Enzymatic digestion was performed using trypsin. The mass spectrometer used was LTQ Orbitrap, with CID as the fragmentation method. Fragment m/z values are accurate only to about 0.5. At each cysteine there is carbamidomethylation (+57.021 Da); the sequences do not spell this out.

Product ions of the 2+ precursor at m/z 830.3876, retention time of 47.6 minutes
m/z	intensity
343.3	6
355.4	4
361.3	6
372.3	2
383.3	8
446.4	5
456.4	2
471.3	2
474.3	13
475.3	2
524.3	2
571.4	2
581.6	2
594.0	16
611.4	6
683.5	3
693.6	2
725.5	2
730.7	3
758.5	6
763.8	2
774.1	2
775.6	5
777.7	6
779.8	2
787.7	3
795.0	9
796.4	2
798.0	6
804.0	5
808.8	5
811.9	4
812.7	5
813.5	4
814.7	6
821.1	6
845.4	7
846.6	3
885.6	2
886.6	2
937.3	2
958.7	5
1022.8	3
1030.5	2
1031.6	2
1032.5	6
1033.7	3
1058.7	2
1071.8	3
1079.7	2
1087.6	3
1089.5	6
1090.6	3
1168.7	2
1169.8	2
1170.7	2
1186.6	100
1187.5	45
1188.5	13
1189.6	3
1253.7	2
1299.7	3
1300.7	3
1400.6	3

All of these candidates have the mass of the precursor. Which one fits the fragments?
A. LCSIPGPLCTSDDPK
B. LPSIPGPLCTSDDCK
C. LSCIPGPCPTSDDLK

C. Totals of matched b and y ions: 11 for A, 4 for B and 15 for C.

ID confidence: firm
Fragment assignments: y11 at 1186.6, y11 iso1 at 1187.5, y11^2+ at 594.0, b4 at 474.3, b3-18 at 343.3, y10 at 1089.5, y9 at 1032.5, b3 at 361.3, y7 at 775.6, y12 at 1299.7, y10 iso1 at 1090.6, y12 iso1 at 1300.7, b13 at 1400.6, b7 at 725.5, y14^2+ at 774.1, b8 at 885.6, b5 at 571.4, b4 iso1 at 475.3